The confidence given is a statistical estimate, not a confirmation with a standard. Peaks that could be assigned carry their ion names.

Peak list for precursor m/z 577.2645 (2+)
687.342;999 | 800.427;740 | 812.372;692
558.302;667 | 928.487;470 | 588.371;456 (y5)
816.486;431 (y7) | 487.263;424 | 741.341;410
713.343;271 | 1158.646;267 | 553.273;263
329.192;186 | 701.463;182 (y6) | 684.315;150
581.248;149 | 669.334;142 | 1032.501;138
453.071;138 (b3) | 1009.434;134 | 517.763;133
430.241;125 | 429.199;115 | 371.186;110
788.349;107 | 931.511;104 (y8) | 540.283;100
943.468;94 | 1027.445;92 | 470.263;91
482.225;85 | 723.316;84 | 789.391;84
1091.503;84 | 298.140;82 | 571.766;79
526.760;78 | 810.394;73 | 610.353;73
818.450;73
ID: C(+119.00)DDLEALKK (tentative, 40%) or something unlisted (tentative, 60%)
Precursor neutral mass: 1152.514 Da

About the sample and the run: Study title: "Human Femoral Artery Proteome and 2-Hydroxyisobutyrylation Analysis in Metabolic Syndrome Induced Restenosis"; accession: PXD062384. The specimen is from Homo sapiens. The sample was digested using trypsin. MS/MS acquired on timsTOF Pro. Where isotope peaks gave a fragment's charge, it was converted to its singly charged m/z.